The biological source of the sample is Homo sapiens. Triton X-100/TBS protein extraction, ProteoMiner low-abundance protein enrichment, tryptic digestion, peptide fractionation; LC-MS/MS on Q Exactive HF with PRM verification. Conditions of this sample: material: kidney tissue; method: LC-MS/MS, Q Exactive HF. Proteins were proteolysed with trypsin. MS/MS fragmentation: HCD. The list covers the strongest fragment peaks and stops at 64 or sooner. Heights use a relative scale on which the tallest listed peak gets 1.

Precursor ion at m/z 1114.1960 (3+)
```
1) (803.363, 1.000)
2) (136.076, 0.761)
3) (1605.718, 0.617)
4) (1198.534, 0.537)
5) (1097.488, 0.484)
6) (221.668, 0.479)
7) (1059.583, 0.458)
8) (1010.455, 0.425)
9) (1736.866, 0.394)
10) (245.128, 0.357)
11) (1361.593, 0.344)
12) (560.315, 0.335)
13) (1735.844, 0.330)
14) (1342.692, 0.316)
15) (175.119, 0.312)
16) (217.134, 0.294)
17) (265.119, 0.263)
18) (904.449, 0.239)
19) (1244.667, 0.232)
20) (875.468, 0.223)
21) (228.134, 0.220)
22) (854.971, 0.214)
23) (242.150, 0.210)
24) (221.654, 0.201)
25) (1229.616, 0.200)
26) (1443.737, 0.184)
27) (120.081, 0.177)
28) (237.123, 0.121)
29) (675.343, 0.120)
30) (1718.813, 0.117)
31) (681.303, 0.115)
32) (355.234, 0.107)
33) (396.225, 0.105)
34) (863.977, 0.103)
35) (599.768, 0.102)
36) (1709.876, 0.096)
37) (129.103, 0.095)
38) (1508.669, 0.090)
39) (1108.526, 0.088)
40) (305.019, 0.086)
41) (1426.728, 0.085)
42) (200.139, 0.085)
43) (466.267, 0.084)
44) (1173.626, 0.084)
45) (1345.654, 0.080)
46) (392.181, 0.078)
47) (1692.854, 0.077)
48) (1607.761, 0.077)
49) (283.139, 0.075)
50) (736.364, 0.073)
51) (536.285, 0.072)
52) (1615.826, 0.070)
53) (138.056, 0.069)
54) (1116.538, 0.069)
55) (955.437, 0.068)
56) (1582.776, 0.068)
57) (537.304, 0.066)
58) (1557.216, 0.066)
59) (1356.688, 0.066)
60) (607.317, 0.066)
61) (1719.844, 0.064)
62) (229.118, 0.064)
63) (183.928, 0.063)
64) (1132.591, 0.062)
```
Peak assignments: [(120.081, "imm. F"), (136.076, "imm. Y"), (175.119, "y1+"), (200.139, "a2+"), (217.134, "internal PF-CO"), (228.134, "b2+"), (229.118, "internal DI"), (237.123, "internal TY-CO"), (245.128, "internal PF"), (265.119, "internal TY"), (392.181, "internal IYD"), (560.315, "y4+"), (599.768, "y10++"), (675.343, "y5+"), (681.303, "y11++"), (803.363, "y13++"), (904.449, "b7+"), (1010.455, "y8+"), (1097.488, "y9+"), (1108.526, "p-NH3+++"), (1116.538, "b9+"), (1198.534, "y10+"), (1229.616, "b10+"), (1342.692, "b11+"), (1361.593, "y11+"), (1426.728, "b12-NH3+"), (1443.737, "b12+"), (1508.669, "y12+"), (1557.216, "y25++"), (1605.718, "y13+"), (1718.813, "b14-NH3+"), (1735.844, "b14+")]
Candidate: [+43.0058]-AIYDIERPDLITYEPFYTSGYDDKQER - 99%
Mods: carbamylation on the N-terminus
Monoisotopic mass: 3339.5572 Da
Precursor error: +2.7 ppm
Share of listed intensity explained: 67%
Bond coverage: 15 of 26
Source protein: Actin-binding LIM protein 1 (ABLIM1, O14639)
Taxon: Homo sapiens
Neutral mass: 3339.566 Da